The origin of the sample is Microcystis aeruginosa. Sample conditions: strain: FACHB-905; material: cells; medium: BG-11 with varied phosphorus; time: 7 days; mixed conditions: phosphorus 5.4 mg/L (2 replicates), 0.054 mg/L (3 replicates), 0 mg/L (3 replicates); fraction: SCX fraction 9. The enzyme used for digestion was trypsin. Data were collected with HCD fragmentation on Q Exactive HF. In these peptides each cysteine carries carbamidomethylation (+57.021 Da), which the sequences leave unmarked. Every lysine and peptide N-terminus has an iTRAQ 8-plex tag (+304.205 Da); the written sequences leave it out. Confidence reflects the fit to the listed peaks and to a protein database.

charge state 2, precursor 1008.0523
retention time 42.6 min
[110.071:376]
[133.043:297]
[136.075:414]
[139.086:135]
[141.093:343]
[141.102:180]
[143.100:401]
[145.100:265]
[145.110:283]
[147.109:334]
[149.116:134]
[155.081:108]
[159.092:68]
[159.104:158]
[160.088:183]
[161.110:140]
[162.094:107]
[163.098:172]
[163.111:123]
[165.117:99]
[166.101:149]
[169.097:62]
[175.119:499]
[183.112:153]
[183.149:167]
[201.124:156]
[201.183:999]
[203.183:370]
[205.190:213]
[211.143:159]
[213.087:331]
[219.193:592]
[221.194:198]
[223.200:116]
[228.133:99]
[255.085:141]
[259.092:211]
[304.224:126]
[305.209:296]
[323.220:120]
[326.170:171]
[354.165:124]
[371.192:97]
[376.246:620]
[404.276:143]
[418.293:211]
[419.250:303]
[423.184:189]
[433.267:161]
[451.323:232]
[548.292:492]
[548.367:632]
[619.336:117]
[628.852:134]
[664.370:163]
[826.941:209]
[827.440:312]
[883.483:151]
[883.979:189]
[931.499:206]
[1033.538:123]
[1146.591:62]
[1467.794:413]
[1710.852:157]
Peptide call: AGN(+0.98)ASLEELVMALHVR (30%)
Precursor neutral mass: 2014.090 Da
Labelled peaks:
Imm-H 110.07
y1 175.12
whole tag 305.21
b1 376.25
b2 433.27
b3 548.29
b4 619.34
y13 1467.79